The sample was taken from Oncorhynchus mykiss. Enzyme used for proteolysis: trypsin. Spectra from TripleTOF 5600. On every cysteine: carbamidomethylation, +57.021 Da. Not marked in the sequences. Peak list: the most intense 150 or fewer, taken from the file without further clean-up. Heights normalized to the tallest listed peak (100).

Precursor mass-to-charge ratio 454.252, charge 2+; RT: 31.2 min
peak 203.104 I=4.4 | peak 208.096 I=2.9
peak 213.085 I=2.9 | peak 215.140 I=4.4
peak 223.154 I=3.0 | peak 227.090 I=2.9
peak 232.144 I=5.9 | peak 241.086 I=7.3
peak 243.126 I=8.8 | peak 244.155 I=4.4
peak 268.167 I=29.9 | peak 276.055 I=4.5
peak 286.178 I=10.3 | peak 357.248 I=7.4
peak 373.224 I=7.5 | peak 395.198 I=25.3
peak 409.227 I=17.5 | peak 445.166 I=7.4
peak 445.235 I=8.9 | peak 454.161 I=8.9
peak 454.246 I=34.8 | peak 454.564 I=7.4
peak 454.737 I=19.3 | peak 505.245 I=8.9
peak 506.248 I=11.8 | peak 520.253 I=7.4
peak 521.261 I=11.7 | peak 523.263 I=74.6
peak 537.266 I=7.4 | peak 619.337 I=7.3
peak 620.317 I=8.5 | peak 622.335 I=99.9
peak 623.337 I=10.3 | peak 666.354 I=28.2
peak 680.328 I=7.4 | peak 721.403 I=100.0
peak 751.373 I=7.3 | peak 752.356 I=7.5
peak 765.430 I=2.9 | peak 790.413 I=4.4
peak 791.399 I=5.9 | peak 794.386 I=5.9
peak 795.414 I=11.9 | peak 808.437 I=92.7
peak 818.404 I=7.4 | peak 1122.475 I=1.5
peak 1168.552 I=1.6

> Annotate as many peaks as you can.
721.403 y6, 622.335 y5, 808.437 y7, 523.263 y4, 268.167 b3-H2O, 286.178 b3, 623.337 y5 isotope, 232.144 y2

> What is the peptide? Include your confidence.
VSVVQYGR (near certain, 99%)

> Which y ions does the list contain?
y2, y4, y5, y6 and y7.

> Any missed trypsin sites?
The peptide contains none.

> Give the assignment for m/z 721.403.
Peak at m/z 721.403, assigned y6: the last 6 residues (VVQYGR), charge 1+.

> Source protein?
VWFA domain-containing protein (A0A8K9UYN5), residues 2521 to 2528; the same sequence is also encoded elsewhere (other genes: 17).